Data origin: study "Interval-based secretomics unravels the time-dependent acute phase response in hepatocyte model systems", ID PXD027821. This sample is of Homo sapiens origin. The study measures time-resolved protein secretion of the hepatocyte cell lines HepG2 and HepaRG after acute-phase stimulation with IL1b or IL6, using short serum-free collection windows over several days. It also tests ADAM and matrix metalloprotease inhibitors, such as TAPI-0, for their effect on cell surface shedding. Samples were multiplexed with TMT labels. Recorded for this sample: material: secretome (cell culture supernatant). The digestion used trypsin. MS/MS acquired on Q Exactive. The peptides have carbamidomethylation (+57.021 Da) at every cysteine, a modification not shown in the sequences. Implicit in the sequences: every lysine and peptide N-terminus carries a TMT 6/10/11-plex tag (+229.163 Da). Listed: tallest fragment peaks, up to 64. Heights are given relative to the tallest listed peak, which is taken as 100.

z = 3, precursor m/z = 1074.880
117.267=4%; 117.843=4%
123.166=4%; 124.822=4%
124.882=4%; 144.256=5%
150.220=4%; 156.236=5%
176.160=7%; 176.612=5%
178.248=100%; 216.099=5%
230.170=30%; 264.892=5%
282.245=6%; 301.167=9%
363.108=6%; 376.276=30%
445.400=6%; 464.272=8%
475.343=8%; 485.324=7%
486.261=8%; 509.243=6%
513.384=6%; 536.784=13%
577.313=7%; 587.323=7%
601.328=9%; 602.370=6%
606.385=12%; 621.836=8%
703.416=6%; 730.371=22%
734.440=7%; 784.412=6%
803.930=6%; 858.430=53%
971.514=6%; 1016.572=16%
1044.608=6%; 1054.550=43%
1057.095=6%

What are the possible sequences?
{"AYHEQLTVAEITNACFEPANQMVK": "99%"}

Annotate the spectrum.
216.10  int(TN)
230.17  cleaved tag
301.17  b_3^2
376.28  y_1
464.27  b_2
475.34  y_2
486.26  b_6^2
536.78  b_7^2
577.31  b_8-H2O^2
601.33  b_3
606.39  y_3
621.84  b_9^2
730.37  b_4
734.44  y_4
784.41  b_12-H2O^2
858.43  b_5
971.51  b_6
1016.57  y_7
1054.55  b_7-H2O

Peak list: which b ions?
b2, b3, b4, b5, b6, b7 and b9.

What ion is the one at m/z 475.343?
mz=475.343; ion=y_2; description=the last 2 residues (VK), charge 1+